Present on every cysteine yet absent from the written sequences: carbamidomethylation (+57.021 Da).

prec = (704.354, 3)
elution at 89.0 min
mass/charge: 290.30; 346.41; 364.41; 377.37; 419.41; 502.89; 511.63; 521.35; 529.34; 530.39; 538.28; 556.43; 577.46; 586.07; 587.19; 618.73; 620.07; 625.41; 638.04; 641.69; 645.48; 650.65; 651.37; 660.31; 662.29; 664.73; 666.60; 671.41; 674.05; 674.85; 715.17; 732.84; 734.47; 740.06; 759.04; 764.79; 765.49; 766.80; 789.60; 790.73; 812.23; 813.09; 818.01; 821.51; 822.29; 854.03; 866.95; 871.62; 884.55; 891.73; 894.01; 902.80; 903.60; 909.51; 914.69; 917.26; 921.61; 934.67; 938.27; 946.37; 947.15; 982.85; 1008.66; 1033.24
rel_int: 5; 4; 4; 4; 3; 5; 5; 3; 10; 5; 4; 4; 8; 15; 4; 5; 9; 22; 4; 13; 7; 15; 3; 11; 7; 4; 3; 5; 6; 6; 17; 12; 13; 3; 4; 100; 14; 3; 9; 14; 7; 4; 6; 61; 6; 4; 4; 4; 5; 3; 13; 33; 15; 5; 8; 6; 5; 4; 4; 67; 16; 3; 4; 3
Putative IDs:
1. GYSYLVEELHM[+15.9949]QLLSNAK (99%)
Calculated mass: 2110.0405 Da; Intensity explained: 41%; Bonds covered: 9 of 17; Taxon: Drosophila melanogaster
Fragment annotation: {"529.34": "y9^2", "586.07": "y10^2", "645.48": "y6", "650.65": "y11^2", "715.17": "y12^2", "764.79": "y13^2", "790.73": "b13^2", "902.80": "y15^2", "946.37": "y16^2"}

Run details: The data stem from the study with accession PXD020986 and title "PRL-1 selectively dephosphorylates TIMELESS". The sample analysed here came from Drosophila melanogaster. Conditions of this sample: strain: S2; material: cells, immunoprecipitated gel band. Enzyme used for proteolysis: trypsin. Acquisition: CID on LTQ Orbitrap Elite. Expect fragment mass errors of up to 0.5 m/z.